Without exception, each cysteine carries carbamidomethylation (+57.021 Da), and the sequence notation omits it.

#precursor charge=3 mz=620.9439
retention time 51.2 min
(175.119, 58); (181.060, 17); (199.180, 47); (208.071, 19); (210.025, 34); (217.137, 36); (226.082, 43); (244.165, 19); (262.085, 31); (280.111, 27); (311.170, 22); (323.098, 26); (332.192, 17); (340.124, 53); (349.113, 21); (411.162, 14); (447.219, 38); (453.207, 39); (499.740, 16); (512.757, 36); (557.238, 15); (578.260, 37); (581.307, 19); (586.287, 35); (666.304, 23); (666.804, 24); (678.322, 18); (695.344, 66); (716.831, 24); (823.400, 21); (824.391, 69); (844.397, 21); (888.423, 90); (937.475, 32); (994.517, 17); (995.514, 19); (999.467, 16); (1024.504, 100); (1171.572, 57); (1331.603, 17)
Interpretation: ENNATCFSLENKYDR
How sure: near certain
Mods: only the fixed ones
Bond coverage: 10 of 14
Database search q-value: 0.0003
Taxon: Salmo salar
Observed mass: 1859.810 Da
Interpreted peaks: 1024.504 y8; 824.391 y6; 695.344 y5; 175.119 y1; 1171.572 y9; 340.124 b3-H2O; 226.082 b2-H2O; 453.207 y3; 512.757 y8++; 586.287 y9++; 937.475 y7; 262.085 int TC; 666.804 y10++ isotope; 716.831 y11++; 666.304 y10++; 581.307 y4; 678.322 y5-NH3; 1331.603 y10; 411.162 b4-H2O

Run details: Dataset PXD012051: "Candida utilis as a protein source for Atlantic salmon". The specimen is from Salmo salar. The sample: material: blood plasma. The proteins underwent trypsin digestion. Data were collected on Q Exactive.